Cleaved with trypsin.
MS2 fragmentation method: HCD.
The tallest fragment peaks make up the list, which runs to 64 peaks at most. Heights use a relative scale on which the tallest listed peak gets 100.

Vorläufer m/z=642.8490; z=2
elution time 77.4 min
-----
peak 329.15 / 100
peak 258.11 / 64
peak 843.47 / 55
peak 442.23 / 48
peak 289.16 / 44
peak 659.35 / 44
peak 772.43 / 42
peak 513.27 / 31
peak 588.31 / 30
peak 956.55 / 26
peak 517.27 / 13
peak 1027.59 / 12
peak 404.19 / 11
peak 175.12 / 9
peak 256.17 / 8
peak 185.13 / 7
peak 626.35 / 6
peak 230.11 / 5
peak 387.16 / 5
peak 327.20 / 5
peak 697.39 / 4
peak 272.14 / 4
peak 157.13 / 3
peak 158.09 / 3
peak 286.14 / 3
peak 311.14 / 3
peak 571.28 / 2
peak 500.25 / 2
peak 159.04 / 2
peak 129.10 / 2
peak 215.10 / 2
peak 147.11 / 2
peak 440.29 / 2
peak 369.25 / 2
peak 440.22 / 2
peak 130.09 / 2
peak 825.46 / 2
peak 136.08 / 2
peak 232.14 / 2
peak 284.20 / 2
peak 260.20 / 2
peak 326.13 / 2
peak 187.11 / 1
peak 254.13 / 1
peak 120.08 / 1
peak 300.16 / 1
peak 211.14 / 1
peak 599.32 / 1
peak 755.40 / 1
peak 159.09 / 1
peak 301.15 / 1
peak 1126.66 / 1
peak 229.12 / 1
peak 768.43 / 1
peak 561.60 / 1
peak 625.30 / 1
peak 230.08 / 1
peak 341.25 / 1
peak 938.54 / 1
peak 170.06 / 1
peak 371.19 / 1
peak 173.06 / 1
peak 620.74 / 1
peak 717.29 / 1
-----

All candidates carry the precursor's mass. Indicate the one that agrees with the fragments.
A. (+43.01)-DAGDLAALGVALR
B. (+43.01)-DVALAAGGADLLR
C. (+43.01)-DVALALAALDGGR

Option C, (+43.01)-DVALALAALDGGR. Per candidate, the matched b and y ions number 4 for A, 11 for B and 20 for C.

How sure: confident
Assigned peaks: 175.12 is y1+, 232.14 is y2+, 289.16 is y3+, 404.19 is y4+, 517.27 is y5+, 588.31 is y6+, 659.35 is y7+, 772.43 is y8+, 843.47 is y9+, 956.55 is y10+, 1027.59 is y11+, 1126.66 is y12+, 159.04 is b1+, 258.11 is b2+, 329.15 is b3+, 442.23 is b4+, 513.27 is b5+, 626.35 is b6+, 697.39 is b7+, 768.43 is b8+, 158.09 is y1-NH3+, 272.14 is y3-NH3+, 387.16 is y4-NH3+, 500.25 is y5-NH3+, 571.28 is y6-NH3+, 755.40 is y8-NH3+, 825.46 is y9-H2O+, 938.54 is y10-H2O+, 311.14 is b3-H2O+, 230.11 is a2+, 301.15 is a3+, 157.13 is internal AL-CO, 173.06 is internal DG, 185.13 is internal AL, 229.12 is internal LD, 230.08 is internal DGG, 256.17 is internal ALA, 284.20 is internal VAL, 286.14 is internal LDG, 300.16 is internal ALD, 327.20 is internal ALAA, 369.25 is internal ALAL, 371.19 is internal AALD